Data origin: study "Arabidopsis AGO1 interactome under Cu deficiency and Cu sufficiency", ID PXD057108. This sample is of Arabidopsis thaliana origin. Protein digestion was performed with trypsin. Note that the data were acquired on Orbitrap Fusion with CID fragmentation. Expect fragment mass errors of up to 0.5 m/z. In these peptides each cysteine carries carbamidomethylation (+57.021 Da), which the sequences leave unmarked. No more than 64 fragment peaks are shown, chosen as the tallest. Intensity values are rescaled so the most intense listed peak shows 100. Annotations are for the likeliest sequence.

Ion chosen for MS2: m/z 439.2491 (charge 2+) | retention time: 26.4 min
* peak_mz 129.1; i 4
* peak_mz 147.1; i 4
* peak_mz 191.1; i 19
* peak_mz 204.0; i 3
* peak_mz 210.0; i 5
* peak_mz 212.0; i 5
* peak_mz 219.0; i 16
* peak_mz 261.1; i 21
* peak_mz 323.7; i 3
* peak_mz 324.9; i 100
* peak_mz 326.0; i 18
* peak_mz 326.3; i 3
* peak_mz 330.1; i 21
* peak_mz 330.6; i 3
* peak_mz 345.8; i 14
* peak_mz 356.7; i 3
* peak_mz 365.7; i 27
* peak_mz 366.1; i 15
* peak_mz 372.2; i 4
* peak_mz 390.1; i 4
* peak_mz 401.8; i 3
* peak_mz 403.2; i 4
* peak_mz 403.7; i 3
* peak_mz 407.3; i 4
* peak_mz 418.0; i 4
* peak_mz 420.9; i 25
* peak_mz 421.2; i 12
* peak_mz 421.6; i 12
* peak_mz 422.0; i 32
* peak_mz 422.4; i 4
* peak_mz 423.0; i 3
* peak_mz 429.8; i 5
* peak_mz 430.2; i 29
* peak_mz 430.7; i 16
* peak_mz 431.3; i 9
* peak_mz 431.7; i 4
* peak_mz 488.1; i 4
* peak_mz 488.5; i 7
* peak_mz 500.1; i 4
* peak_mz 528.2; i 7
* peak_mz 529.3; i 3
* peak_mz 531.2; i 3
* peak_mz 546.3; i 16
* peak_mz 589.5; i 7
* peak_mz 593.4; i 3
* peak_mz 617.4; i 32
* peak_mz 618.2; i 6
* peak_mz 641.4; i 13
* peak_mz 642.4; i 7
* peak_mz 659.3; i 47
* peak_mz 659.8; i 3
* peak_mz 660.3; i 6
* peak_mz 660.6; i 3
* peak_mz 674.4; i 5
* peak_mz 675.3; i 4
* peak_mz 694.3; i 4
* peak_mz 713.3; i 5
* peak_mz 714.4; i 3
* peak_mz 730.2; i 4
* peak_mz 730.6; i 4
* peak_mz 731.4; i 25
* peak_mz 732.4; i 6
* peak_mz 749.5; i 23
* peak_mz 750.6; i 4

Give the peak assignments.
y1 +K: 147.1
y3 +GG: 261.1
y5 +RE: 546.3
y6 +I: 659.3
y6 2+: 330.1
y7 2+ +A: 365.7
b2 +FA: 219.0
b5 +IRE: 617.4
b6 +G: 674.4
b7 +G: 731.4
y1-H2O: 129.1
y4-H2O: 372.2
y5-H2O: 528.2
y6-H2O: 641.4
a2: 191.1
p-H2O 2+: 430.2
b5 isotope: 618.2
b7 isotope: 732.4

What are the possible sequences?
- FAIREGGK (very strong)

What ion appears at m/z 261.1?
The peak at m/z 261.1 comes from y3, that is, the last 3 residues (GGK), charge 1+.

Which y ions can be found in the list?
y1, y3, y5, y6 and y7.

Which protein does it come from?
Elongation factor Tu, chloroplastic (TUFA, P17745), residues 457 to 464; the same sequence is also encoded elsewhere (other genes: 2).

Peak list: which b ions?
b2, b5, b6 and b7.